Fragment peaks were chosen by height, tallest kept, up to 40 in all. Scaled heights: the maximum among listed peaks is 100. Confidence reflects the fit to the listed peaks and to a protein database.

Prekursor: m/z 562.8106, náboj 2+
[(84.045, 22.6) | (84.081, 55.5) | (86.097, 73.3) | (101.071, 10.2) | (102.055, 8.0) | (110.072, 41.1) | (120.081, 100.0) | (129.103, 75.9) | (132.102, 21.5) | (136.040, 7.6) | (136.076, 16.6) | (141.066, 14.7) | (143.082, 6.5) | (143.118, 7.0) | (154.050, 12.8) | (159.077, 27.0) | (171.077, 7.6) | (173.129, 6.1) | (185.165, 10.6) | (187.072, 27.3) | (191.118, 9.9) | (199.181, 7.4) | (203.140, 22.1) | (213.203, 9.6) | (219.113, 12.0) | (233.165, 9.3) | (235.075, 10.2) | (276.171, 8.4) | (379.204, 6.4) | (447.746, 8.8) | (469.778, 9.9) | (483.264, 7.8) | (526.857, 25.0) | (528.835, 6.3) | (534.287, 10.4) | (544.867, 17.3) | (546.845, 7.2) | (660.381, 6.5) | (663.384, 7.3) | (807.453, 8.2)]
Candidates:
1. GEFKNKAFAL, probability 90%
Modifications: none
Calculated monoisotopic mass: 1123.6026 Da
Precursor mass error: +3.6 ppm
Explained intensity: 50%
Residues whose order the peaks leave open: G1-E2, F3-K4, N5-F8
Peak assignments:
* 84.045 = imm(E-18)
* 84.081 = imm(K-17)
* 86.097 = imm(L/I)
* 102.055 = imm(E)
* 120.081 = imm(F)
* 132.102 = y1
* 159.077 = a2
* 187.072 = b2
* 203.140 = y2
* 379.204 = b7-18^2+
* 469.778 = y8^2+
* 663.384 = y6

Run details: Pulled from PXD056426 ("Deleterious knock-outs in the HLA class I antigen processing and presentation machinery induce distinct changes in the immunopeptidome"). The biological source of the sample is Homo sapiens. Conditions of this sample: strain: HAP1; material: cultured cells; extract: HLA class I immunopeptides (W6/32 immunoprecipitation). Peptides analyzed as is, no protease digest. The peptide ions were fragmented by HCD; the mass spectrometer was Q Exactive HF.